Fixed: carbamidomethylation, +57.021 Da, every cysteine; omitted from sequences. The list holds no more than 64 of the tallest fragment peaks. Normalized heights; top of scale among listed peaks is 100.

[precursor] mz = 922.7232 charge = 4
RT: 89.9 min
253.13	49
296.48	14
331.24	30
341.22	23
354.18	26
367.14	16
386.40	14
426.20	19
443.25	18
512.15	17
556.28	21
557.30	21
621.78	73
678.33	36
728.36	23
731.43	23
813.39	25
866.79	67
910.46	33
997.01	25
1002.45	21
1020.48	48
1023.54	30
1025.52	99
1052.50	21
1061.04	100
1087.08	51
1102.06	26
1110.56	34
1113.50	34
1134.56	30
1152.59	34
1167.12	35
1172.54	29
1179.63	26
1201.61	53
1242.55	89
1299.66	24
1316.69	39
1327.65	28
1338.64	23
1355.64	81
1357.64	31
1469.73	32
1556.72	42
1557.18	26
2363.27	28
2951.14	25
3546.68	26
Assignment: ELDEEGLRNDAILVAGSFNSQLHETDLLNYLAK [highly likely]
Modifications: none; Precursor error: +5.7 ppm; Cleavages seen: 9 of 32; Measured neutral mass: 3686.864 Da; Residues the ladder does not order: E1-A11, S17-L22, E24-Y30, L31-K33
Fragment matches: y3 331.24, internal LLN 341.22, internal TDLL 443.25, b11^2 621.78, b12^2 678.33, y17^2 997.01, y18^2 1025.52, y19-NH3^2 1052.50, y19^2 1061.04, y20-NH3^2 1102.06, y20^2 1110.56, y21^2 1167.12, y10 1179.63, b11 1242.55, y11-NH3 1299.66, y11 1316.69, a12 1327.65, b12-NH3 1338.64, b12 1355.64

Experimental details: Protein cleavage by trypsin. Fragmentation = HCD.